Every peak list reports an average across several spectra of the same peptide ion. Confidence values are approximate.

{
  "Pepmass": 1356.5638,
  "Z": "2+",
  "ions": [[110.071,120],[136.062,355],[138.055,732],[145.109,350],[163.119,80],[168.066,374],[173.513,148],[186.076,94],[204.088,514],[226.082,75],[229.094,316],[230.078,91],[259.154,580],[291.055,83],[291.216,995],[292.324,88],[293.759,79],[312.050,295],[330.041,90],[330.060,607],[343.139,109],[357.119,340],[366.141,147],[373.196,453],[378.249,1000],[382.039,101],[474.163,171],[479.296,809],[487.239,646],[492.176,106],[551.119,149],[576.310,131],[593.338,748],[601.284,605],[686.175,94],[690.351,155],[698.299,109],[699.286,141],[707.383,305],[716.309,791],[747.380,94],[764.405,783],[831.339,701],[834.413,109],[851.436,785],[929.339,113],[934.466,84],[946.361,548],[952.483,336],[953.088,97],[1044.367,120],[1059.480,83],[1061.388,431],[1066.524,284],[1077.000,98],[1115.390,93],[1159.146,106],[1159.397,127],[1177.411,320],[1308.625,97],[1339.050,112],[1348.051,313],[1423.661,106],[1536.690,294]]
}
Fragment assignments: 291.216 y1 +K(+144.10) | 378.249 y2 +S | 479.296 y3 +T | 593.338 y4 +N | 707.383 y5 +N | 764.405 y6 +G | 851.436 y7 +S | 952.483 y8 +T | 1066.524 y9 +N | 1308.625 y13 | 259.154 b1 +(+144.10)-N | 373.196 b2 +N | 487.239 b3 +N | 601.284 b4 +N | 716.309 b5 +D | 831.339 b6 +D | 946.361 b7 +D | 1061.388 b8 +D | 576.310 y4-NH3 | 690.351 y5-NH3 | 747.380 y6-NH3 | 834.413 y7-NH3 | 934.466 y8-H2O | 698.299 b5-H2O | 699.286 b5-NH3 | 929.339 b7-NH3 | 1044.367 b8-NH3 | 1159.397 b9-NH3 | 1348.051 precursor-NH3++ | 229.094 int(NN) | 230.078 int(ND) | 343.139 int(NNN) | 145.109 tag ion
Candidate: (+144.10)-NNNNDDDDDGGGGGGGANTSGNNTSK(+144.10)
Confidence in the match: 99%
Elemental formula: C95[13C]6H158N36[15N]2O50
Monoisotopic mass: 2711.1131 Da
Backbone bonds with an ion: 18 of 25
Residues whose order the peaks leave open: D9-G13, G14-A17

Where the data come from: The sample is from Plasmodium falciparum. The spectra were recorded with HCD fragmentation.